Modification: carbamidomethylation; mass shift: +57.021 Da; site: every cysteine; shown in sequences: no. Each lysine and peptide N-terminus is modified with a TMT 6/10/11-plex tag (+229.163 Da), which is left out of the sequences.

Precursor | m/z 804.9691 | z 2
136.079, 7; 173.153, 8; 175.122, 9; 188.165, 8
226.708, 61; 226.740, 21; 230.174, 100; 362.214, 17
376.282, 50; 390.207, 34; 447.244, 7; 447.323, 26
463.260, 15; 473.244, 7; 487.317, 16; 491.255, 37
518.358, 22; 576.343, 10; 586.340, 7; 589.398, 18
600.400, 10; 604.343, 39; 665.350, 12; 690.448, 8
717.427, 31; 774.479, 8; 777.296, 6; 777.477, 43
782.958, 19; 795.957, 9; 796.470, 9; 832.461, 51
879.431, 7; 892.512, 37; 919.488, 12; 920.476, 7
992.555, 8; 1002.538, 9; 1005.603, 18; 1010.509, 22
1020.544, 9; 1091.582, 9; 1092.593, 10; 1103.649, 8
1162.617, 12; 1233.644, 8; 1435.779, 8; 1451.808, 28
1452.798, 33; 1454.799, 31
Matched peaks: 230.174 -> tag ion; 362.214 -> a1; 376.282 -> y1; 390.207 -> b1; 447.323 -> y2; 463.260 -> a2; 473.244 -> b2-H2O; 491.255 -> b2; 518.358 -> y3; 576.343 -> a3; 586.340 -> b3-H2O; 589.398 -> y4; 604.343 -> b3; 690.448 -> y5; 717.427 -> b4; 777.477 -> y6; 795.957 -> precursor-H2O^2+; 796.470 -> precursor-NH3^2+; 832.461 -> b5; 892.512 -> y7; 919.488 -> b6; 920.476 -> b6 iso1; 992.555 -> a7; 1002.538 -> b7-H2O; 1005.603 -> y8; 1020.544 -> b7; 1091.582 -> b8; 1092.593 -> b8 iso1; 1162.617 -> b9; 1233.644 -> b10
Peptide call: CTLIDSTAAAK (high)
PTMs: only the fixed ones | Mass error: +17.3 ppm | Matched intensity: 67% | Order not fixed by the main ion series: none

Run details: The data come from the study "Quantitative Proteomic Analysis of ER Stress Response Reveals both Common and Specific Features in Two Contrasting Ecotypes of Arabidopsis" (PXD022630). The sample under study is from Arabidopsis thaliana. The study compares the proteome response to endoplasmic reticulum stress, induced by tunicamycin, in seedlings of two Arabidopsis ecotypes (Col and Ler) differing in stress sensitivity, with a bzip28 bzip60 double mutant in the Col background as a further control. Untreated and treated seedlings were analysed in three biological replicates using TMT isobaric labelling, so each run holds a mix of conditions. Sample details: material: whole seedlings. The proteins underwent trypsin digestion. The peptide ions were fragmented by HCD; the mass spectrometer was Q Exactive.